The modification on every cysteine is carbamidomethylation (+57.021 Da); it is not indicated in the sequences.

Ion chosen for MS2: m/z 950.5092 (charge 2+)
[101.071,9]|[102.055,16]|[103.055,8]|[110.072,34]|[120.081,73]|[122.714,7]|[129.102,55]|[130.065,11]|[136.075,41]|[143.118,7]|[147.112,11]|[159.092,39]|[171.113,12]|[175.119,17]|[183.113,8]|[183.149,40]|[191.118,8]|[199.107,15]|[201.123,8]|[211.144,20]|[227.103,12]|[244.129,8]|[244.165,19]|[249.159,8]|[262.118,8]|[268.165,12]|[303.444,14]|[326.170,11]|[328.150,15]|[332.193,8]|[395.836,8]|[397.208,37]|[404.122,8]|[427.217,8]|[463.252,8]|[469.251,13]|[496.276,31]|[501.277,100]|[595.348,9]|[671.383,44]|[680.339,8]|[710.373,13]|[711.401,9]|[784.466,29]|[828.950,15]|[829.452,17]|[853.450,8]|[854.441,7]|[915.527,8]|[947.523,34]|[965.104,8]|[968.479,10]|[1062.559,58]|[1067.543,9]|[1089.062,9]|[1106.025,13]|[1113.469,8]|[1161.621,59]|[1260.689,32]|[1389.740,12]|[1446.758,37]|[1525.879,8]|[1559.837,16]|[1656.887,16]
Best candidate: SGVPLGEVVDYLGIPASAR (confident)
Modified residues: none | Chemical formula: C85H138N22O27 | Explained intensity: 57% | Bonds covered: 12 of 18 | Protein: ESX-3 secretion-associated protein EspG3 (espG3, P9WJC7) | Species: Mycobacterium tuberculosis | Residues the ladder does not order: S1-V3, G13-I14, P15-A18
Marked peaks:
imm. E	102.055
imm. Y	136.075
int. LG-CO	143.118
int. LG	171.113
y1	175.119
int. PL-CO	183.149
int. PL	211.144
b3	244.129
int. PLG	268.165
int. PLGE	397.208
int. PLGEV	496.276
y5	501.277
int. PLGEVV	595.348
y7	671.383
y8	784.466
y16++	828.950
y16++ iso1	829.452
y9	947.523
y10	1062.559
y11	1161.621
y12	1260.689
y13	1389.740
y14	1446.758
y15	1559.837
y16	1656.887

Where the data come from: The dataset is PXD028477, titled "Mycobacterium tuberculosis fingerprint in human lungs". The study's record names Homo sapiens and Mycobacterium tuberculosis H37Rv. Conditions of this sample: material: exhaled breath condensate; extract: total protein, trypsin digest. Protease for the digest: trypsin. Instrument of acquisition: Q Exactive HF-X.